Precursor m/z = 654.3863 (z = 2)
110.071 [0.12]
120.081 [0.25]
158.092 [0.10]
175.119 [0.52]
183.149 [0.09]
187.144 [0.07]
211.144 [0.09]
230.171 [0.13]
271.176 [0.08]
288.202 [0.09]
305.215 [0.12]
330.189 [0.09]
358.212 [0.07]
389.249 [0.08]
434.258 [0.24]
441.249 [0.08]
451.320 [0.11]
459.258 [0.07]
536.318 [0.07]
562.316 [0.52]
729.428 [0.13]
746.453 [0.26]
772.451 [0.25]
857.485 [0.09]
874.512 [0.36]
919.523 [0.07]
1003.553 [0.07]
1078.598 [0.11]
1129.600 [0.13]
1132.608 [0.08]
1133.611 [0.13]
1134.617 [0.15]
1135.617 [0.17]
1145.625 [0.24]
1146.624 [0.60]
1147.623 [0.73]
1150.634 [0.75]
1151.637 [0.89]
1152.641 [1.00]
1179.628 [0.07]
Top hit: (+304.21)-EQPLFTLR
Conf.: 0.99
Mods: a TMTpro tag on the N-terminus
Monoisotopic mass: 1306.7570 Da
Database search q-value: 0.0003
Species: Homo sapiens
Precursor neutral mass: 1306.758 Da
Residues whose order the peaks leave open: P3-L4
Fragment assignments:
110.071 [0.12] (?)
120.081 [0.25] (imm(F))
158.092 [0.10] (y1-NH3)
175.119 [0.52] (y1)
183.149 [0.09] (?)
187.144 [0.07] (?)
211.144 [0.09] (?)
230.171 [0.13] (?)
271.176 [0.08] (y2-NH3)
288.202 [0.09] (y2)
305.215 [0.12] (tag ion)
330.189 [0.09] (?)
358.212 [0.07] (internal-PLF)
389.249 [0.08] (y3)
434.258 [0.24] (b1)
441.249 [0.08] (?)
451.320 [0.11] (?)
459.258 [0.07] (internal-PLFT)
536.318 [0.07] (y4)
562.316 [0.52] (b2)
729.428 [0.13] (y6-NH3)
746.453 [0.26] (y6)
772.451 [0.25] (b4)
857.485 [0.09] (y7-NH3)
874.512 [0.36] (y7)
919.523 [0.07] (b5)
1003.553 [0.07] (?)
1078.598 [0.11] (?)
1129.600 [0.13] (?)
1132.608 [0.08] (?)
1133.611 [0.13] (?)
1134.617 [0.15] (?)
1135.617 [0.17] (?)
1145.625 [0.24] (?)
1146.624 [0.60] (?)
1147.623 [0.73] (?)
1150.634 [0.75] (?)
1151.637 [0.89] (?)
1152.641 [1.00] (?)
1179.628 [0.07] (?)

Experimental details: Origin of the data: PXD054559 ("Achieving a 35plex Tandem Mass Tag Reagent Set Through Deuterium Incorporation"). This one is from Homo sapiens. The peptides result from digestion with trypsin. Precursors were fragmented using HCD.